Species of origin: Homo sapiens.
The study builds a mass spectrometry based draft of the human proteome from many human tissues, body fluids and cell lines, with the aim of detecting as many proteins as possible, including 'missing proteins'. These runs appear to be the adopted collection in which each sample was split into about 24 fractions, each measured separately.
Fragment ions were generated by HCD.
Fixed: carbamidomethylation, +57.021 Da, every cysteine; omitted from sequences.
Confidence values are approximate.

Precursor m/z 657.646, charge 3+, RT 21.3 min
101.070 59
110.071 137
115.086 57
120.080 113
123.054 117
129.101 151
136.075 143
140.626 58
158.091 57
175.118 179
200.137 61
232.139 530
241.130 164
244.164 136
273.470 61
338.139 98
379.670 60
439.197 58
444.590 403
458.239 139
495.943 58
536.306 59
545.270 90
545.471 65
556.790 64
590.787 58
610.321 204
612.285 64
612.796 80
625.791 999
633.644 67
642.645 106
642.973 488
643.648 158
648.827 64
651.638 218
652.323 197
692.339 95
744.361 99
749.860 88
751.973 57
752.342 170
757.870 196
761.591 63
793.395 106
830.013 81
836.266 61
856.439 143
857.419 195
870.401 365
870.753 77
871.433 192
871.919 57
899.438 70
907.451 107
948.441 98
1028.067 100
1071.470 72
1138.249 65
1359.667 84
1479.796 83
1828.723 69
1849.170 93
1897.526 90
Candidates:
#1 TRSEYDRGVNTFSPEGR	probable
Chemical formula: C82H127N27O30; Share of listed intensity explained: 27%; Cleavages seen: 7 of 16; From protein: Proteasome subunit alpha type-5 (PSMA5, P28066); Residues whose order the peaks leave open: T1-D6, R7-N10, P14-E15
Fragment ions:
101.070 59 none
110.071 137 none
115.086 57 none
120.080 113 imm(F)
123.054 117 none
129.101 151 none
136.075 143 imm(Y)
140.626 58 none
158.091 57 y1-17
175.118 179 y1
200.137 61 none
232.139 530 y2
241.130 164 b2-17
244.164 136 none
273.470 61 none
338.139 98 none
379.670 60 none
439.197 58 none
444.590 403 none
458.239 139 y4
495.943 58 none
536.306 59 none
545.270 90 y5
545.471 65 none
556.790 64 none
590.787 58 none
610.321 204 y11(2+)
612.285 64 none
612.796 80 none
625.791 999 none
633.644 67 none
642.645 106 none
642.973 488 none
643.648 158 none
648.827 64 none
651.638 218 precursor-18(3+)
652.323 197 none
692.339 95 y6
744.361 99 none
749.860 88 none
751.973 57 none
752.342 170 none
757.870 196 none
761.591 63 none
793.395 106 y7
830.013 81 none
836.266 61 none
856.439 143 none
857.419 195 none
870.401 365 b15(2+)
870.753 77 none
871.433 192 none
871.919 57 none
899.438 70 none
907.451 107 none
948.441 98 none
1028.067 100 none
1071.470 72 none
1138.249 65 none
1359.667 84 none
1479.796 83 none
1828.723 69 none
1849.170 93 none
1897.526 90 none